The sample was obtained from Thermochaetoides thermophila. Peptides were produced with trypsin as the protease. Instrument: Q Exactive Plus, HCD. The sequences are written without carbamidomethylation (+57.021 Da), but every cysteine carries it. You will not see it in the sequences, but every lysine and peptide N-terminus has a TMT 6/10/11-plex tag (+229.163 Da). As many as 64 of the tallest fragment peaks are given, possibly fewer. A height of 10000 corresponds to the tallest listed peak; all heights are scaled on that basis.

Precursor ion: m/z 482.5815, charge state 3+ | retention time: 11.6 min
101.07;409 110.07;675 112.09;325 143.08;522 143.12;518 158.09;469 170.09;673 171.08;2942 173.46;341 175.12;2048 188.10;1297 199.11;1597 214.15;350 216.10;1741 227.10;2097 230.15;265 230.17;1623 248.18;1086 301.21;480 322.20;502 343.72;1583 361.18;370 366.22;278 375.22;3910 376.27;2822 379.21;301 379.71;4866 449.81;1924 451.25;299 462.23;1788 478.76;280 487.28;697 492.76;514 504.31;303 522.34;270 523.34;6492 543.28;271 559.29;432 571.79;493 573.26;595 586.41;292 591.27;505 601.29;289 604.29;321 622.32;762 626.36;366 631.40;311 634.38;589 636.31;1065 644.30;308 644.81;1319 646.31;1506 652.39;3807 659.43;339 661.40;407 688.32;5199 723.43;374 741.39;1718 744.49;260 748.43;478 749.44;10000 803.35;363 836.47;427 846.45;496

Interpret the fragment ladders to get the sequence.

The precursor's neutral mass is 1444.723 Da, given m/z 482.5815 and charge 3+.

y ladder, starting at 19.018 for water plus a proton, read from the C-terminus:
y1 175.12: +156.10 = R
y 361.18: +186.06 = a gap (could be W, or A + D, or E + G, in either order)
y 462.23: +101.05 = T
y 591.27: +129.04 = E
y 688.32: +97.05 = P
y 803.35: +115.03 = D
Last y ion to MH+: 642.38 = a gap of unknown composition

b fragments, read from the N-terminus, starting with one proton (1.007):
b1 301.21: +300.20 = A with the terminal +229.16
b2 487.28: +186.07 = W

b 487.28 plus y 803.35 differs from the neutral mass plus two protons by 156.11 = R

What the steps support is AWRDPET[186.06 Da]R; they leave the rest open.

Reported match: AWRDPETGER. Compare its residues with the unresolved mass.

186.06 Da is GE, whose residues add up to 186.064.
Total: 1444.726 Da calculated, 1444.723 Da from the precursor.

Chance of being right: 99%
Assigned peaks:
ion	m/z
Imm-R-NH3	112.09
y1-NH3	158.09
y1	175.12
intact tag	230.17
b1	301.21
b3 2+	322.20
y3	361.18
b4 2+	379.71
y4	462.23
b2	487.28
b6 2+	492.76
b7 2+	543.28
b8 2+	571.79
y9 2+	573.26
y5	591.27
b3-NH3	626.36
b9 2+	636.31
y6	688.32
b4-NH3	741.39
y7	803.35